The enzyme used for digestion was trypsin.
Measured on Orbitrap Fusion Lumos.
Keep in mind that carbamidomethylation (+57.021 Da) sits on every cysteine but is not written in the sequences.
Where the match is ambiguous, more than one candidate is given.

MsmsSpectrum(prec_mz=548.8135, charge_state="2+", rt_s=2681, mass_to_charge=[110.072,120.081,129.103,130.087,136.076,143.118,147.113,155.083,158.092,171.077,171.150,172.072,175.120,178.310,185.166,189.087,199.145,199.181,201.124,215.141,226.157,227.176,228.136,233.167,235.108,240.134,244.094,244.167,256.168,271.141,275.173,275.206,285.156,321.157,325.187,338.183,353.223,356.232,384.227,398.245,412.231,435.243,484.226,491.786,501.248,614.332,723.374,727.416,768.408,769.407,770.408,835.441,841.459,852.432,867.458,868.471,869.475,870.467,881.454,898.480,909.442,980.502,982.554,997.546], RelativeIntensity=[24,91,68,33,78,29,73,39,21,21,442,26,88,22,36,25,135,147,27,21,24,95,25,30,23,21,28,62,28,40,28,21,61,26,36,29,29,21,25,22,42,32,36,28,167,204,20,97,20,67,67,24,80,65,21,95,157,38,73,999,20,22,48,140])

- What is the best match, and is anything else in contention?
  #1 VVGNLLYYR, confident

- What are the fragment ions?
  {"y7": 898.480, "a2": 171.150, "y4": 614.332, "y3": 501.248, "internal LL-CO": 199.181, "y8": 997.546, "b2": 199.145, "y5": 727.416, "internal LL": 227.176, "y1": 175.120, "y6": 841.459, "imm Y": 136.076, "y7-NH3": 881.454, "internal GNL": 285.156, "internal VGN": 271.141, "y2": 338.183, "b3": 256.168, "internal GN": 172.072, "y2-NH3": 321.157, "internal NL": 228.136, "internal VGNL": 384.227, "y1-NH3": 158.092}

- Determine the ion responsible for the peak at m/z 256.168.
  The peak at m/z 256.168 comes from b3, that is, the first 3 residues (VVG), charge 1+.